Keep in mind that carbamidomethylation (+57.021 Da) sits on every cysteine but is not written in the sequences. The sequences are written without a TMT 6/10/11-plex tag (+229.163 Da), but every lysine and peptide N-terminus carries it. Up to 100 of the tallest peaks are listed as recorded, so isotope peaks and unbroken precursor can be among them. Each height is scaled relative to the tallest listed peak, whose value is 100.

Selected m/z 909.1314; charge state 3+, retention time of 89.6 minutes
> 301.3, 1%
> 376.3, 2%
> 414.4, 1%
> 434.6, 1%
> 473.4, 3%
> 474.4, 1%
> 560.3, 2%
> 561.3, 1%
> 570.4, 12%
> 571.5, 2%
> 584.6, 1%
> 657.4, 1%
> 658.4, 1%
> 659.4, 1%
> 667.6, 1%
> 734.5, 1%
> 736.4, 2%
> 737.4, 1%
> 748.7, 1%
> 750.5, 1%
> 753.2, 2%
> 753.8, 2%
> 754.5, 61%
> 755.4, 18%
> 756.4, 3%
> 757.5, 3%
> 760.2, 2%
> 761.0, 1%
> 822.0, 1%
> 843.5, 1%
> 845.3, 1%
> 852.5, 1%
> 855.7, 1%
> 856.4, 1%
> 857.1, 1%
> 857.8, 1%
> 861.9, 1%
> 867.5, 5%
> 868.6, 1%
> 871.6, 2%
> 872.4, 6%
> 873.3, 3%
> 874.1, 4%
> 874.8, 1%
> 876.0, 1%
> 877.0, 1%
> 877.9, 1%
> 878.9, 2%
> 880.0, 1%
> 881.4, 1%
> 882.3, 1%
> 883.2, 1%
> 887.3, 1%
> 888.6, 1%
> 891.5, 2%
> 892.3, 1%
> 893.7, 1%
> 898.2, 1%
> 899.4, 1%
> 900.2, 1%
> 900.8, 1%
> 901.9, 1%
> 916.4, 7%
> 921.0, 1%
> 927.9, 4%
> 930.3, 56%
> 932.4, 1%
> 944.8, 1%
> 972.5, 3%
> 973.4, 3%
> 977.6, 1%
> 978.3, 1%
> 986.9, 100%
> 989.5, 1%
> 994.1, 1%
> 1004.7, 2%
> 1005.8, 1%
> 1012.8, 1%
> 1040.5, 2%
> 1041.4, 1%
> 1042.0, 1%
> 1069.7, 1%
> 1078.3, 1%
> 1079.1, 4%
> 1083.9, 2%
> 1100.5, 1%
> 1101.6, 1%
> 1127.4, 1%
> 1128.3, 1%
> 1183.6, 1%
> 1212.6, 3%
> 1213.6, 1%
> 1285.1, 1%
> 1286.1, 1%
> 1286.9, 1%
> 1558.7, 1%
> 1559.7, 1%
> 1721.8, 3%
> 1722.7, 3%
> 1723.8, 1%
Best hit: GSVSPSQPAGDCWYHIPSPPK
How sure: 0.99
Formula: C117[13C]8H187N29[15N]2O35S | Calculated mass: 2724.3736 Da | Backbone bonds with an ion: 9 of 20 | Protein's organism: Mus musculus | Neutral mass: 2724.372 Da
Interpreted peaks:
- y1, 376.3
- b4, 560.3
- b4+i, 561.3
- y3, 570.4
- y3+i, 571.5
- y5, 754.5
- y5+i, 755.4
- y6, 867.5
- y6+i, 868.6
- b7, 872.4
- b7+i, 873.3
- y13^2, 878.9
- b15^2, 930.3
- b16^2, 986.9
- y7, 1004.7
- y7+i, 1005.8
- b11, 1212.6
- b11+i, 1213.6
- b14, 1721.8
- b14+i, 1722.7

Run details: organism=Mus musculus. Proteolytic enzyme: trypsin. Frag. method: CID. Fragment m/z values are accurate only to about 0.5.